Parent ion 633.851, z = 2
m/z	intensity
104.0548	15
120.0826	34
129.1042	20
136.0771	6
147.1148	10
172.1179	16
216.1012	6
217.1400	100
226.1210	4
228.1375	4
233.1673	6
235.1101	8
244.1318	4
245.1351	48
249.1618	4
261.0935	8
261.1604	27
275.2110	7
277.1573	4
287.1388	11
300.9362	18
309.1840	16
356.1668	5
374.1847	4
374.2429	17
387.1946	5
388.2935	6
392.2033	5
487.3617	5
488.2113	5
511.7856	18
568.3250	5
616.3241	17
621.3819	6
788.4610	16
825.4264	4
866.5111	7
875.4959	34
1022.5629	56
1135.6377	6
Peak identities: 104.0548 [M immonium]; 120.0826 [F immonium]; 129.1042 [y1-H2O]; 147.1148 [y1]; 217.1400 [a2]; 233.1673 [LF-CO internal]; 235.1101 [FS internal]; 245.1351 [b2]; 261.1604 [LF internal]; 275.2110 [y2]; 388.2935 [y3]; 392.2033 [b3]; 487.3617 [y4]; 511.7856 [y9++]; 568.3250 [y10++]; 788.4610 [y7]; 875.4959 [y8]; 1022.5629 [y9]; 1135.6377 [y10]
Peptide call: MLFSGEDVLKK
Est. probability: 0.95
Modified residues: none
Elemental formula: C57H95N13O17S
Theoretical neutral mass: 1265.6690 Da
Matched intensity: 71%
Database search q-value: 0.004
Taxon: Carnobacterium divergens
Neutral mass: 1265.687 Da

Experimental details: Digestion enzyme: trypsin. Acquisition details: instrument Q Exactive HF-X, fragmentation HCD.